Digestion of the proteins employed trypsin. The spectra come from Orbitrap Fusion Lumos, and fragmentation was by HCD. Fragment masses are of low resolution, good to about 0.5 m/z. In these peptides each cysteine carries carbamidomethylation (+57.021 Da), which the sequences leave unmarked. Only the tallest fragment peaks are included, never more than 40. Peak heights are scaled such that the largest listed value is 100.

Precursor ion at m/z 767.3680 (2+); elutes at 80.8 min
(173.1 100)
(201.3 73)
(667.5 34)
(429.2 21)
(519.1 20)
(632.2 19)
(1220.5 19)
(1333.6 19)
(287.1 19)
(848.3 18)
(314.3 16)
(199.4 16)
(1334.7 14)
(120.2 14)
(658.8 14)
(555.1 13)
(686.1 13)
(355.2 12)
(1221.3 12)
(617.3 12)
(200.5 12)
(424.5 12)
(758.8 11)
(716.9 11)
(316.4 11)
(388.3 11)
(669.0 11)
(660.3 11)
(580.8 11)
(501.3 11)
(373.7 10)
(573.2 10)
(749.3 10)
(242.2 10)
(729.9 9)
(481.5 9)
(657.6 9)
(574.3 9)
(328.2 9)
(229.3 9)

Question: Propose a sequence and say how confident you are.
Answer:
1. TVLDSGISELMTHM [almost certain, 99%]

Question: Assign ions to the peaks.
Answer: a2 (173.1), b2 (201.3), y2 (287.1), b3 (314.3), y3 (388.3), b4 (429.2), y8²⁺ (481.5), y4 (519.1), b6-H2O (555.1), b6 (573.2), y5 (632.2), y12²⁺ (667.5), y13²⁺ (716.9), y7 (848.3), y11 (1220.5), y11 13C (1221.3), y12 (1333.6), y12 13C (1334.7)

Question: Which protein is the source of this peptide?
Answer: Alpha-crystallin A chain (Cryaa, P24622), residues 55 to 68.

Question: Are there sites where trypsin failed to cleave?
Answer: No, none.

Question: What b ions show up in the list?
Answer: b2, b3, b4 and b6.